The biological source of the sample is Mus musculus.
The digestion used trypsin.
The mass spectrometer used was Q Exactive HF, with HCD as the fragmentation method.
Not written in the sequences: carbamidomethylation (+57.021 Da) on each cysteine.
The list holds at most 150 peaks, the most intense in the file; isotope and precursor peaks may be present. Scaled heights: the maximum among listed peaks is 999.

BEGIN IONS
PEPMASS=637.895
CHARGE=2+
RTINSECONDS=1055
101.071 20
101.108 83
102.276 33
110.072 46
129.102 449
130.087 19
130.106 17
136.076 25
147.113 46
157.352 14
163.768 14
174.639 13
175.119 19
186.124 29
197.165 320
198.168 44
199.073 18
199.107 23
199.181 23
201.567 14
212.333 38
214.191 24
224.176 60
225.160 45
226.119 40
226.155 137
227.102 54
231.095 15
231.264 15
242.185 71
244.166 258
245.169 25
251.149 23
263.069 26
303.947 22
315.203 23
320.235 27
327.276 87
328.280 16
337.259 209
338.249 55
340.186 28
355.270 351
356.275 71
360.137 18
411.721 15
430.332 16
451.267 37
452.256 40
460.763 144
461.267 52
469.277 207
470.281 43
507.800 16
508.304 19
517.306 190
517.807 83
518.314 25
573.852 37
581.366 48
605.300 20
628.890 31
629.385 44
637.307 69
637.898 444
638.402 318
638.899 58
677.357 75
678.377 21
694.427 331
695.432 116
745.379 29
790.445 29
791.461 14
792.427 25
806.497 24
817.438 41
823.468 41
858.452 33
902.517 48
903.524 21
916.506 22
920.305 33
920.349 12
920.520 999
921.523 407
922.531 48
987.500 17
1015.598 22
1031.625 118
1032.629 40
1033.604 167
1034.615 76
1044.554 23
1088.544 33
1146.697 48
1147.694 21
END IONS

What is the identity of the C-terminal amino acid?
Lysine, K.

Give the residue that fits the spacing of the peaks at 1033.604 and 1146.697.
Spacing 113.093 -> leucine or isoleucine (L/I), residue mass 113.084.

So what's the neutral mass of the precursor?
1273.775 Da [(m/z − 1.00728) × 2].

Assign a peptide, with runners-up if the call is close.
KLLPEPKPQPK, firm, 99%

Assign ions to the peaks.
101.071: immonium Q
101.108: a1
129.102: y1-H2O
130.087: y1-NH3
130.106: y1-H2O isotope
147.113: y1
199.107: int PE-CO
214.191: a2
224.176: b2-H2O
225.160: b2-NH3
226.119: int PQ
226.155: y2-H2O
227.102: int PE
242.185: b2
244.166: y2
245.169: y2 isotope
327.276: a3
328.280: a3 isotope
337.259: b3-H2O
340.186: int LPE
355.270: b3
356.275: b3 isotope
451.267: y4-H2O
460.763: y8^2+
461.267: y8^2+ isotope
469.277: y4
470.281: y4 isotope
507.800: b9-NH3^2+
508.304: y9-H2O^2+
517.306: y9^2+
517.807: y9^2+ isotope
573.852: y10^2+
581.366: b5
628.890: precursor-H2O^2+
629.385: precursor-NH3^2+
637.898: precursor^2+
638.402: precursor^2+ isotope
638.899: precursor^2+ 2nd isotope
677.357: int PEPKPQ
694.427: y6
695.432: y6 isotope
823.468: y7
902.517: y8-H2O
903.524: y8-H2O isotope
920.520: y8
921.523: y8 isotope
922.531: y8 2nd isotope
1015.598: y9-H2O
1031.625: b9
1032.629: b9 isotope
1033.604: y9
1034.615: y9 isotope
1146.697: y10
1147.694: y10 isotope

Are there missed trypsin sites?
1 altogether: after K1.

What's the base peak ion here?
The m/z 920.520 peak is y8, meaning the last 8 residues (PEPKPQPK), charge 1+.